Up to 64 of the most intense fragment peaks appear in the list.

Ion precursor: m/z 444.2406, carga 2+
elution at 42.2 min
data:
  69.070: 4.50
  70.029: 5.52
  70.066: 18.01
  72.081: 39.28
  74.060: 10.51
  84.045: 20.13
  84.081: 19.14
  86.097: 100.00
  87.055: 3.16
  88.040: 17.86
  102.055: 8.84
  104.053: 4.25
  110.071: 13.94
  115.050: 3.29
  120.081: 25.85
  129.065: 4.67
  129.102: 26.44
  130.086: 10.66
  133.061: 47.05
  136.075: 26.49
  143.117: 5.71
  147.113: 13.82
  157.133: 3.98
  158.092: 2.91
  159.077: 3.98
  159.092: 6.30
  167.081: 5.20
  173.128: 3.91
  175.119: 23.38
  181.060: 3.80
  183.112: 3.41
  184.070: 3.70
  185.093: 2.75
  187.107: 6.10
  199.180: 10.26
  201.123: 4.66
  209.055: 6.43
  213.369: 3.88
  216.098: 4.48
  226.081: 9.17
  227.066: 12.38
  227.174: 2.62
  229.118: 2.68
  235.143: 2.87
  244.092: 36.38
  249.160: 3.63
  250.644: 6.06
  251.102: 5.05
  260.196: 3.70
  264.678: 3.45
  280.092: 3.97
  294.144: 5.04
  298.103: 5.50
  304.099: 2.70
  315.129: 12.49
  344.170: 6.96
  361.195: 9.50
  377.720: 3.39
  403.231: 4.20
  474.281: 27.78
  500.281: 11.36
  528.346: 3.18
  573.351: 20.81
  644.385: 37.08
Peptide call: DQAVIWR (confidence 0.99)
Formula: C40H62N12O11; Share of listed intensity explained: 51%; Bonds covered: 5 of 6; Order not shown by the fragments: D1-Q2
Fragment annotation: 175.119: y1, 361.195: y2, 474.281: y3, 573.351: y4, 644.385: y5, 244.092: b2, 315.129: b3, 158.092: y1-NH3, 344.170: y2-NH3, 226.081: b2-H2O, 227.066: b2-NH3, 298.103: b3-NH3, 88.040: a1, 216.098: a2, 72.081: imm V, 84.045: imm Q-NH3, 86.097: imm L/I, 159.092: imm W

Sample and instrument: The analysed material came from Maribacter sp. MAR_2009_72. Conditions of this sample: strain: MAR_2009_72 (DSM 29384); material: cells; medium: HaHa_100V with 0.3 g/L casamino acids; treatment: galactose; dose: 2 g/L; time: harvest at OD600 0.25. The peptides come from proteins digested with trypsin. Data were collected with HCD fragmentation on Q Exactive HF.